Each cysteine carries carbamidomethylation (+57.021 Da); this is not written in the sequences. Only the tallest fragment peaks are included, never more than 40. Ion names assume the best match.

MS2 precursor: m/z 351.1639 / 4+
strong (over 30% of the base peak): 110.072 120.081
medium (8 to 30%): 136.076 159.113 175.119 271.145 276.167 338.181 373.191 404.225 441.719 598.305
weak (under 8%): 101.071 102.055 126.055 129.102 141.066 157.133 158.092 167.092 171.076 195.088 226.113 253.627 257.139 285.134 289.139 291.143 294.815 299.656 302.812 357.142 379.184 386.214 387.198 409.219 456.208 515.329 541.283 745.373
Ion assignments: 101.071 (imm. Q), 102.055 (imm. E), 110.072 (imm. H), 120.081 (imm. F), 158.092 (y1-NH3), 167.092 (GH-CO internal), 175.119 (y1), 195.088 (GH internal), 257.139 (HF-CO internal), 271.145 (y4++), 276.167 (y2), 285.134 (HF internal), 291.143 (y5-NH3++), 294.815 (y7+++), 299.656 (y5++), 357.142 (b4-CH4SO), 373.191 (y6++), 386.214 (y3-H2O), 387.198 (y3-NH3), 404.225 (y3), 441.719 (y7++), 456.208 (b5-CH4SO), 541.283 (y4), 598.305 (y5), 745.373 (y6)
Best match: M(+15.99)ESGVHFGHQTR
Conf.: near certain
Chemical formula: C58H88N20O19S
Explained intensity: 75%
Bond coverage: 7 of 11
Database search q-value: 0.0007
Observed mass: 1400.626 Da
Specificity: one end was not made by the enzyme
Residues whose order the peaks leave open: M1-V5

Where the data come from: The sample analysed here came from Synechococcus elongatus PCC 7942 = FACHB-805. Conditions of this sample: strain: PCC 7942; material: isolated thylakoid membranes; genotype: wild type; medium: BG11; treatment: growth light (40 µmol photons m-2 s-1); time: 14 days. Proteolysis was carried out with trypsin. Note that the instrument was Q Exactive.